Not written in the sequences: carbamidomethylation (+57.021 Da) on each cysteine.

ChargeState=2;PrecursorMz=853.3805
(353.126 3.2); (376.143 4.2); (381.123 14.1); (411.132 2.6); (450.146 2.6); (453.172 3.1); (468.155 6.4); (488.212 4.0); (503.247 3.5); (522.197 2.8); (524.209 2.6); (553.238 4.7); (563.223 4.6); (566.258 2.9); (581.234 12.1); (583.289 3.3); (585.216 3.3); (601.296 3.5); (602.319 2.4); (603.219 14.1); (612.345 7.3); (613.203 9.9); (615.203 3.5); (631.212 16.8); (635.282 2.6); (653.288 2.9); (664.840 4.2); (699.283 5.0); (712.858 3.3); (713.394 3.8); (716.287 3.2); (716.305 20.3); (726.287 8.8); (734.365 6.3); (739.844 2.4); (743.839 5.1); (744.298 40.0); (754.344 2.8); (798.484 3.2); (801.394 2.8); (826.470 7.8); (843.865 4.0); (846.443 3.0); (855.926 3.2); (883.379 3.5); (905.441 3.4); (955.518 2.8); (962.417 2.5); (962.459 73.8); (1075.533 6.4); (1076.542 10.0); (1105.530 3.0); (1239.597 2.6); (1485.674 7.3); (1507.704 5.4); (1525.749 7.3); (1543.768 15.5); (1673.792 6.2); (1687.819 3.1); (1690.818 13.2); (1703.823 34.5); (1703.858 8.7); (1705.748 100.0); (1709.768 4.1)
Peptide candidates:
- YGCSYLPMDETLTR - 0.90
PTMs: only the fixed ones
Calculated mass: 1704.7487 Da
Mass error: -1.3 ppm
Share of listed intensity explained: 57%
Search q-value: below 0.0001
Order not fixed by the main ion series: Y1-G2, P7-M8, D9-R14
Explained peaks:
a3+	353.13
b3+	381.12
int. CSY	411.13
b4-H2O+	450.15
b4+	468.16
y5-NH3+	602.32
a5+	603.22
b5-H2O+	613.20
b5+	631.21
a6+	716.31
b6-H2O+	726.29
y6+	734.37
b6+	744.30
y8+	962.46
y9+	1075.53
y12+	1485.67
parent+	1705.75

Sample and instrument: Organism of origin: Akkermansia muciniphila ATCC BAA-835. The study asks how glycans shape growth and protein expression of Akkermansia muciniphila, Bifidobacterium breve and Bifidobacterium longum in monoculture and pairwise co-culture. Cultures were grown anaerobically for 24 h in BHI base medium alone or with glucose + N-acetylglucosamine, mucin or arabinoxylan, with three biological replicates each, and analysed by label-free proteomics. Recorded for this sample: strain: ATCC BAA-835; treatment: monoculture; medium: BHI base medium; material: cell pellet; time: 24 h. The proteins underwent trypsin digestion. Instrument | timsTOF Pro.